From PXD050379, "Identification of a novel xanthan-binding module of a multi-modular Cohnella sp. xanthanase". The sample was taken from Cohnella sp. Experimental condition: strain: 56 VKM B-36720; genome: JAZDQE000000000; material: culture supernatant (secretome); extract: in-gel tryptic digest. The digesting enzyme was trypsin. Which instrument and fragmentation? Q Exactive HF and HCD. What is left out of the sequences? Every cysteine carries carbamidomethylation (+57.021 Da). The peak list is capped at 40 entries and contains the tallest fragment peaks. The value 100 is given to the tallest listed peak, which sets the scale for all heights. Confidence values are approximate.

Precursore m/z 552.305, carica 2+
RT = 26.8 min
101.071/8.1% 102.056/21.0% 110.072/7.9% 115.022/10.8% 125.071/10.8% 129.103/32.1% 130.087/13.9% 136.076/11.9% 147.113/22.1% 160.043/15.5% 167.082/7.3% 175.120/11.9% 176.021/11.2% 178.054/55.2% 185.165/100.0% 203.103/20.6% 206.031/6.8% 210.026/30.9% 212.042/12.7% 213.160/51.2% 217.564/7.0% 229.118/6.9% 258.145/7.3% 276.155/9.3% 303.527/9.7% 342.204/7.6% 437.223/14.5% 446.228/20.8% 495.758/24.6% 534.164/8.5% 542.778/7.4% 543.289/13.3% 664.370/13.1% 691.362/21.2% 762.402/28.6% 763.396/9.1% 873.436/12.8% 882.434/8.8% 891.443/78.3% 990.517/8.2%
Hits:
#1 LVEASAKEEK [high]
Bond coverage: 6 of 9
Neutral mass: 1102.595 Da
Order taken from the database: S5-E8
Fragment assignments:
102.06 imm E
129.10 y1-H2O
130.09 y1-NH3
147.11 y1
185.17 a2
213.16 b2
229.12 internal VE
258.15 y2-H2O
276.16 y2
342.20 b3
437.22 y8-H2O^2+
446.23 y8^2+
495.76 y9^2+
543.29 parent-H2O^2+
691.36 y6
762.40 y7
873.44 y8-H2O
891.44 y8
990.52 y9